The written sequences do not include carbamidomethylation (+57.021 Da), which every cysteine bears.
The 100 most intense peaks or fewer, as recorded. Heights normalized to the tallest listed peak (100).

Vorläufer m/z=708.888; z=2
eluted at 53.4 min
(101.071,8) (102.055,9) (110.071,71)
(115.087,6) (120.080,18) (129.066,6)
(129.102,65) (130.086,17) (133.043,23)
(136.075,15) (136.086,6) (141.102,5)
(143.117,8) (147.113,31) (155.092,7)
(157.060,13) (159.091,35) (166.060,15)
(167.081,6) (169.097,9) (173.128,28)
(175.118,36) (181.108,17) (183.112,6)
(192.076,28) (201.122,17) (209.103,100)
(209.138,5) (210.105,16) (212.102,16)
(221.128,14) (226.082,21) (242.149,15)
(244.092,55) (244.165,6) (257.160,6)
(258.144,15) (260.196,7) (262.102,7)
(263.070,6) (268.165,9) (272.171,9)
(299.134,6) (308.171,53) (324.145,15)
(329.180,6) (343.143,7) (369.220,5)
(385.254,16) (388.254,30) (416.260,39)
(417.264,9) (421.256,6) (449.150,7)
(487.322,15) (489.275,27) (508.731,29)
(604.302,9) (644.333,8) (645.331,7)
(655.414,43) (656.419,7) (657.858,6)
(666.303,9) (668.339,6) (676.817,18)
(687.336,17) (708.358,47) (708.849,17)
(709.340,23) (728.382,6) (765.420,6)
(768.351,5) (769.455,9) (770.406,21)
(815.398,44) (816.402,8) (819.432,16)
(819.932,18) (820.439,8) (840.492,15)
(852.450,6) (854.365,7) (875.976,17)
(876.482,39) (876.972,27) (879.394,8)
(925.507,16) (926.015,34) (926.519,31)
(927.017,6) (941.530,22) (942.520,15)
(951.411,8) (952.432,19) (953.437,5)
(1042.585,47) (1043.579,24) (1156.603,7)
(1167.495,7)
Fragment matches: 101.071 immonium Q | 129.102 y1-H2O | 130.086 y1-NH3 | 147.113 y1 | 157.060 b2-H2O | 244.092 b3-H2O | 257.160 y2-H2O | 258.144 y2-NH3 | 262.102 b3 | 388.254 y3 | 487.322 y4 | 655.414 y6 | 656.419 y6 13C | 769.455 y7 | 840.492 y8 | 941.530 y9 | 1042.585 y10
Assignment: SSSITTANPAVLQK (prob. 99%)
Modifications: none | Molecular formula: C60H105N17O22 | Backbone bonds with an ion: 9 of 13 | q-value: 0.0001 | Protein: MTSS1 (MEDL_6656, A0A8S3Q9U2) | Protein positions: 590-603 | Observed mass: 1415.761 Da

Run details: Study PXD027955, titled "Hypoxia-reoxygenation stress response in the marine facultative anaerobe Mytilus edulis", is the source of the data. The sample originates from Mytilus edulis. The sample: material: digestive gland mitochondria; extract: phosphoprotein enrichment; treatment: hypoxia-reoxygenation (10 min anoxia, 15 min reoxygenation). The digesting enzyme was trypsin. Spectra from Q Exactive.